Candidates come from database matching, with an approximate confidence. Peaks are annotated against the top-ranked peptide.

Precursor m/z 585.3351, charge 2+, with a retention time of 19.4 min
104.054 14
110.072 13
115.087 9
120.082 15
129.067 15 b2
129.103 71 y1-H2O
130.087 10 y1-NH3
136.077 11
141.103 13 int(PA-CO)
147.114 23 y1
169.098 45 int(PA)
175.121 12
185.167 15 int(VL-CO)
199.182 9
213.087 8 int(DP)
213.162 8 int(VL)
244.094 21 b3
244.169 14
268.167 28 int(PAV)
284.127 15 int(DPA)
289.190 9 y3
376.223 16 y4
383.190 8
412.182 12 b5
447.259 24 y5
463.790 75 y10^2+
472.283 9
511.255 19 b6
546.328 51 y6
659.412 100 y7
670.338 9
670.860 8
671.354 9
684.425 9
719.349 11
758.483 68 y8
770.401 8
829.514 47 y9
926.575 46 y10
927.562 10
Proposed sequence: AGDPAVLVASAAK, high, 99%
Modifications: none | Molecular formula: C51H88N14O17 | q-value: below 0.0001 | Source protein: UDP-glucose 4-epimerase (DEACI_2065, A0A8S0W821) | Position in protein: 282-294 | Neutral mass: 1168.656 Da | Order not shown by the fragments: A1-G2

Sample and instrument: Taxonomy: Acididesulfobacillus acetoxydans. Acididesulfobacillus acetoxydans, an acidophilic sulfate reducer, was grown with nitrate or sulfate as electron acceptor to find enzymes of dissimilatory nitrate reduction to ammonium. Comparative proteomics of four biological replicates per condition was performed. Recorded for this sample: strain: DSM 29876; material: cells; medium: anoxic basal medium with glycerol and yeast extract; time: mid-exponential phase; treatment: nitrate as electron acceptor (20 mM nitrate). Digestion of the proteins employed trypsin. Instrument used: Orbitrap Exploris 480. Fragmentation used: HCD.